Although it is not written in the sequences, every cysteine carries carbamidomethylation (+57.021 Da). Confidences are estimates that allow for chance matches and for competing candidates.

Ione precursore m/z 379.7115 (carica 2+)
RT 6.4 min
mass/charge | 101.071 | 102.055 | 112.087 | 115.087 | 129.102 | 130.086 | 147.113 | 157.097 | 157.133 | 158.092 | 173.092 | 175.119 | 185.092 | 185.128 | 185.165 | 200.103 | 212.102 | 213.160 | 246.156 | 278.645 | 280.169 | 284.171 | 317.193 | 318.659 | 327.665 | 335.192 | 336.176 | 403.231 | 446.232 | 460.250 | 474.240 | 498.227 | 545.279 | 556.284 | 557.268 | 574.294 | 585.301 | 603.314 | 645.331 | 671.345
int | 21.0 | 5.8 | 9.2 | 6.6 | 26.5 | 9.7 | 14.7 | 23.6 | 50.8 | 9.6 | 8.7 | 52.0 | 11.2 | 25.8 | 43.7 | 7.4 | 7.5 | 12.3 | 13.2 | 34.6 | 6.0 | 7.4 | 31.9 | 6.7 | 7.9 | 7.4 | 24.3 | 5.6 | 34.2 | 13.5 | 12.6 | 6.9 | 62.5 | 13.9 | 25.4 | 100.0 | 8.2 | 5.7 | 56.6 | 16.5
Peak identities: y1 (175.119); y2 (246.156); y3 (317.193); y4 (446.232); y5 (574.294); y6 (645.331); b2 (185.128); y1-NH3 (158.092); y5-H2O (556.284); y5-NH3 (557.268); y5-H2O++ (278.645); a2 (157.133); AQ internal (200.103); imm. Q (101.071); imm. E (102.055); imm. R-NH3 (112.087)
Putative peptide: LAQEAAR - 99%
PTMs: none | Chemical formula: C31H55N11O11 | Calculated monoisotopic mass: 757.4083 Da | Error: +0.3 ppm | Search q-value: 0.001 | Observed mass: 757.408 Da

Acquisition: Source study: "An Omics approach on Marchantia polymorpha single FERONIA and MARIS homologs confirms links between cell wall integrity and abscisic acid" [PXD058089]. Sample from Marchantia polymorpha. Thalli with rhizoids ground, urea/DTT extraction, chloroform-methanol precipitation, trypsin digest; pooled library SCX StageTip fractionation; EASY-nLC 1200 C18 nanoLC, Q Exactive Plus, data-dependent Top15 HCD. Sample details: run type: fraction series; material: thallus with rhizoids; pooled conditions: Tak-1, Tak-2, Mpfer-1, Mpmri-1; extract: strong cation exchange fractionation; fraction: SCX fraction 7. Protein digestion was performed with trypsin. Instrument used: Q Exactive Plus. Fragmentation used: HCD.